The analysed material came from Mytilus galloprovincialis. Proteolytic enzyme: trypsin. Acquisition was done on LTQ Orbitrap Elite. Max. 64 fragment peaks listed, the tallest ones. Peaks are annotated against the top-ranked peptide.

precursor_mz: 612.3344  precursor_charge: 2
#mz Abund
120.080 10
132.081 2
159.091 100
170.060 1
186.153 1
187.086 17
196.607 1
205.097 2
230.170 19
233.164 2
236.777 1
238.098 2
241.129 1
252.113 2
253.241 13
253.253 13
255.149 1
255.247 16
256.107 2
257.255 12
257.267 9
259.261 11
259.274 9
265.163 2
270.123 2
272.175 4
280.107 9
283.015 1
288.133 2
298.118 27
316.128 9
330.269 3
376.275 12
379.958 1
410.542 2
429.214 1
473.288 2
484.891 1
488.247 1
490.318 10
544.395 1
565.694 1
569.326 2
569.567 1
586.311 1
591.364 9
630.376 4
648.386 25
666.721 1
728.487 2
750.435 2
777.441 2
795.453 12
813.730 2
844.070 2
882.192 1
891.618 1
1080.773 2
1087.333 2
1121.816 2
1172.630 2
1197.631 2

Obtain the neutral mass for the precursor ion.
Computed: 1222.654 Da. Method: (m/z − 1.00728) × 2.

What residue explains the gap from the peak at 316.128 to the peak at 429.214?
The separation is 113.086, consistent with leucine or isoleucine (L/I) at residue mass 113.084.

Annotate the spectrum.
120.080 (imm(F)), 159.091 (imm(W)), 205.097 (int(FG)), 230.170 (whole tag), 288.133 (a2+), 298.118 (b2-H2O+), 316.128 (b2+), 376.275 (y1+), 429.214 (b3+), 473.288 (y2-NH3+), 490.318 (y2+), 591.364 (y3+), 630.376 (y4-H2O+), 648.386 (y4+), 777.441 (y5-H2O+), 795.453 (y5+)

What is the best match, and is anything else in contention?
[Acetyl]-SWLFGTNK[TMT6plex] (0.99)